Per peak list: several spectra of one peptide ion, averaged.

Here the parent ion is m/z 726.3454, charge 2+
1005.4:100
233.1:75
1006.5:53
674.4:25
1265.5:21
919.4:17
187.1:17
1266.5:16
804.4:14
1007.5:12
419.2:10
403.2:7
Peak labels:
419.2 → y3 +LMR
674.4 → y6 +AIA
1005.4 → y9 +SDE
1265.5 → y11 +PY
187.1 → b2 +GE
1006.5 → y9 M+1
1266.5 → y11 M+1
Likeliest peptide: GEPYSDEAIALMR
Conf.: 90%
Cleavages seen: 4 of 12

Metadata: This one is from Zea mays. These are HCD spectra. Expect fragment mass errors of up to 0.5 m/z.